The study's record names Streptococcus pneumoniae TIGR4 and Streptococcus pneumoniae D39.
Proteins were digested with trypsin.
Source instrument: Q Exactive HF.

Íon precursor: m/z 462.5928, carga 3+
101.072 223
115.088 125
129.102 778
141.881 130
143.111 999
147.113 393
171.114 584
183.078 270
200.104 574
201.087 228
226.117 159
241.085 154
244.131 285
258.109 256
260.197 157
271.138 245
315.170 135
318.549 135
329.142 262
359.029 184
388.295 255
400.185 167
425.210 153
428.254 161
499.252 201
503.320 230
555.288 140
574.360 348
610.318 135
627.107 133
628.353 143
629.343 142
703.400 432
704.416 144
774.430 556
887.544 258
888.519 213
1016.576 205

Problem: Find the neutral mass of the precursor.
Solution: 1384.757 Da, which is the difference m/z − 1.00728 multiplied by 3.

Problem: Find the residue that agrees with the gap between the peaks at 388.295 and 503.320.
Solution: It works out to 115.025, which fits aspartate (D) (residue mass 115.027).

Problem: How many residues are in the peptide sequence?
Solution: The peptide is 13 residues long.

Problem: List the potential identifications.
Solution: VAAQELAEADKIK
Probability: 99%
Competing matches: -

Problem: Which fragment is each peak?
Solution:
147.113	y1+
260.197	y2+
388.295	y3+
503.320	y4+
574.360	y5+
703.400	y6+
774.430	y7+
1016.576	y9+
171.114	b2+
499.252	b5+
129.102	y1-H2O+
555.288	b11-NH3++
271.138	int. AAQ
400.185	int. AAQE
428.254	int. ADKI
101.072	Imm-Q

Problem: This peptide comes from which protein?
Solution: Hypersensitive-induced reaction protein 4 (SPD_1984, A0A0H2ZQC2, Streptococcus pneumoniae), residues 189 to 201.